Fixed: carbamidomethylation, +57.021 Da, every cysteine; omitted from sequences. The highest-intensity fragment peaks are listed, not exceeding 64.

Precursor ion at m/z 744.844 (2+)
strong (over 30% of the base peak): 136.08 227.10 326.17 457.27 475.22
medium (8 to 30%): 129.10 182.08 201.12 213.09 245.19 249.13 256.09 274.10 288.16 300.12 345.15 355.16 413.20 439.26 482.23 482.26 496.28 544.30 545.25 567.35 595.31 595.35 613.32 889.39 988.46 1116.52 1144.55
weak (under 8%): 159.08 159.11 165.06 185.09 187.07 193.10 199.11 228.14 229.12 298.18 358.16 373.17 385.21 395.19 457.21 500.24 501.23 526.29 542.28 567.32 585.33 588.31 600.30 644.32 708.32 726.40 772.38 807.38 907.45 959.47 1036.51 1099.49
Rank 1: DASVQVKACAGGYY
Reliability: confident, 99%
Monoisotopic mass: 1487.6715 Da
Share of listed intensity explained: 23%
Bond coverage: 8 of 13
Annotation: 182.08: y1; 345.15: y2; 889.39: y8; 988.46: y9; 1116.52: y10; 187.07: b2; 274.10: b3; 373.17: b4; 501.23: b5; 600.30: b6; 959.47: b9; 1144.55: b12; 1099.49: y10-NH3; 256.09: b3-H2O; 355.16: b4-H2O; 159.08: a2; 136.08: imm. Y

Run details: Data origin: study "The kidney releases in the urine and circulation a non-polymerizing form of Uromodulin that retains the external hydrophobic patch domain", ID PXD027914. Sample from Homo sapiens. Digestion enzyme: chymotrypsin. Fragmentation used: HCD.